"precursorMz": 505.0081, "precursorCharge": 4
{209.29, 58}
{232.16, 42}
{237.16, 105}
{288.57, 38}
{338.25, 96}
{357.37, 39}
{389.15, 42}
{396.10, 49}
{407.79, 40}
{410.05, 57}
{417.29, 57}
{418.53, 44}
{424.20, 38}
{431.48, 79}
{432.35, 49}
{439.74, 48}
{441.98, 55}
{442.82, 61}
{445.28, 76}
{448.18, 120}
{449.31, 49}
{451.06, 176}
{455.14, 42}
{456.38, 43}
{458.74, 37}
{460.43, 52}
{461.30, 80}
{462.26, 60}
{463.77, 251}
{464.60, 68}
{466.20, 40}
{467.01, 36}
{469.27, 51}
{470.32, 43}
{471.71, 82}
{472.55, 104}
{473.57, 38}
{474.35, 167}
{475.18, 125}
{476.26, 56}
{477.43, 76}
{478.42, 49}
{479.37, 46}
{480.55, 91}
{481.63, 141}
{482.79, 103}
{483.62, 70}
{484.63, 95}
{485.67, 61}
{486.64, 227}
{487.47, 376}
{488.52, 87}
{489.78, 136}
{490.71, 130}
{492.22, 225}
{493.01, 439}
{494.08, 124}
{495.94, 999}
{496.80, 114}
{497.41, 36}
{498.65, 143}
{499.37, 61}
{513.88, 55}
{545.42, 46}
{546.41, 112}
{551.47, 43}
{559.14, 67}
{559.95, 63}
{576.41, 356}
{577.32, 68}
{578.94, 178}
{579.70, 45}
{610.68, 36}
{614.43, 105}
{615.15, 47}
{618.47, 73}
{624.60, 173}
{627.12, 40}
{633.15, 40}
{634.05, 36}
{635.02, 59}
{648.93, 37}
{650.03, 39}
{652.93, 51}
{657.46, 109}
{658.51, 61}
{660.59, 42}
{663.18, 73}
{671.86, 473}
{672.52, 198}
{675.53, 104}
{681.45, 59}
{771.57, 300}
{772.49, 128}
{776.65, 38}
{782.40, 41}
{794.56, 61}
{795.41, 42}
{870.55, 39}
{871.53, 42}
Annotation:
461.30: y4
576.41: y5 +D
675.53: y6 +V
338.25: y6++
495.94: y9++ +EAD
546.41: y10++ +T
463.77: b9++
578.94: b11++ +TE
614.43: b12++ +A
671.86: b13++ +D
624.60: b18+++
577.32: y5 isotope
Putative peptide: AKAEADKVITEADVDNAEK, 99%
Calculated monoisotopic mass: 2016.0011 Da | Mass error: +1.1 ppm | Matched intensity: 29% | Measured neutral mass: 2016.003 Da | Stretches of unproven order: A1-I9, N16-E18

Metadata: Species listed for the study: Bathymodiolus thermophilus and Bathymodiolus azoricus. Conditions of this sample: material: gill tissue. Peptides were generated by digestion with trypsin. Fragments were measured at unit resolution, so match them within 0.5 m/z.